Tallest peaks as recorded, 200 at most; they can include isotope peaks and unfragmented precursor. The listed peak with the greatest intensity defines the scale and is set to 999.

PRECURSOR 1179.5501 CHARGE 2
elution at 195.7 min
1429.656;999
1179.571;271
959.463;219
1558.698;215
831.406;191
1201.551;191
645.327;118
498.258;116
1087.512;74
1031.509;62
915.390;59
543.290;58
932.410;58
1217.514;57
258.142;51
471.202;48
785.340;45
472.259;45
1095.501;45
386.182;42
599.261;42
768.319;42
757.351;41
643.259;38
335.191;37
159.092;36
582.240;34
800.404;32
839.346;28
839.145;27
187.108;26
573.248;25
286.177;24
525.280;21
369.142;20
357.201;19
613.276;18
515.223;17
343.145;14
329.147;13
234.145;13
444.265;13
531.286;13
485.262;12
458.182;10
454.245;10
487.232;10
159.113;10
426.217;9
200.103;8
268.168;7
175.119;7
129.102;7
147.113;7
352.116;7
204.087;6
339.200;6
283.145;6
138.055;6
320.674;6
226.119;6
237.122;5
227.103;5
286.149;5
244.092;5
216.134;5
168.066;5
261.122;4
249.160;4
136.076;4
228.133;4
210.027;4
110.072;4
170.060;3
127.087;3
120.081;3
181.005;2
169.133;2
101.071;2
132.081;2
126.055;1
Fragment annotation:
- 1429.66: y12
- 959.46: y8
- 1558.70: y13
- 831.41: y6
- 1201.55: y10
- 645.33: y5
- 498.26: y4
- 1087.51: y9
- 543.29: b5
- 471.20: int(PMNQ)
- 472.26: b4
- 386.18: int(WAQ)
- 599.26: int(PMNQGA)
- 335.19: y3
- 159.09: imm. W
- 800.40: b7
- 187.11: b2
- 286.18: b3
- 525.28: b5-H2O
- 515.22: int(WAQE)
- 343.15: int(PMN)
- 329.15: int(AQE)
- 234.15: y2
- 454.25: b4-H2O
- 159.11: a2
- 200.10: int(AQ)
- 268.17: b3-H2O
- 129.10: y1-H2O
- 147.11: y1
- 227.10: int(EP)
- 216.13: y2-H2O
- 136.08: imm. Y
- 120.08: imm. F
- 101.07: imm. Q
Sequence: SVVWAQEEPMNQGAWFYTSK
Assignment confidence: almost certain
Calculated mass: 2357.0787 Da
Mass error: +3.0 ppm
From protein: 2-oxoglutarate dehydrogenase, mitochondrial (BN1205_103920, A0A125YTY5)
Protein positions: 1028-1047

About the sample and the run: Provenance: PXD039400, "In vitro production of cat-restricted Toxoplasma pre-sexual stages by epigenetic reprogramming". Species listed for the study: Homo sapiens and Toxoplasma gondii RH. Sample details: strain: RH AP2XII-1 mAID / AP2XI-2 mAID; material: infected human foreskin fibroblast cells; genotype: AP2XII-1 and AP2XI-2 conditional double knockdown (auxin-inducible degron); treatment: indole-3-acetic acid (AP2 depletion); time: 48 h; medium: DMEM with 10% fetal bovine serum. The digesting enzyme was trypsin. The data come from Q Exactive HF.